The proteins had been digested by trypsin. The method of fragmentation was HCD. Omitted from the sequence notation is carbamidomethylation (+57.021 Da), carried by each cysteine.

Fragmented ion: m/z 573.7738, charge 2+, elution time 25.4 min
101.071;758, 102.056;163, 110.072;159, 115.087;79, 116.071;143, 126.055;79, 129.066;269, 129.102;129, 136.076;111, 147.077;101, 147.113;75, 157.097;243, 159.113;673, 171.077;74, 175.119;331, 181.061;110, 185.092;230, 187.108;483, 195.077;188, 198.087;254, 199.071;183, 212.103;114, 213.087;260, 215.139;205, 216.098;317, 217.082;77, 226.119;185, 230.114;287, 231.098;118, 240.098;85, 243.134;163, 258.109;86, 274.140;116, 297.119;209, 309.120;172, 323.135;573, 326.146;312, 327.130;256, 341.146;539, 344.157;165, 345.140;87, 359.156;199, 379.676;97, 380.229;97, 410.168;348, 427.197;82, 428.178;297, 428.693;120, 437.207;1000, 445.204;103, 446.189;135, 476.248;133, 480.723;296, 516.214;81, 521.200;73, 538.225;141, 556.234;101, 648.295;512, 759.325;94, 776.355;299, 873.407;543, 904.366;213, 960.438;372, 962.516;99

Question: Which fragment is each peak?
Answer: y1 +R = 175.119 | y4 +SVD = 476.248 | y6 +GN(deam) = 648.295 | y7 +Q = 776.355 | y8 +P = 873.407 | y8(2+) = 437.207 | y9 +S = 960.438 | y9(2+) = 480.723 | b2 +SV = 187.108 | b3 +S = 274.140 | y7-NH3 = 759.325 | y7-H2O(2+) = 379.676 | y8-NH3(2+) = 428.693 | a2 = 159.113 | internal GN(deam)SV = 359.156 | immonium Q = 101.071

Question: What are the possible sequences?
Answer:
  SVSPQGN(deam)SVDR [0.99]

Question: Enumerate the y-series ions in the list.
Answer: y1, y4, y6, y7, y8 and y9.

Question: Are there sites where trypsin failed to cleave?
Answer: No.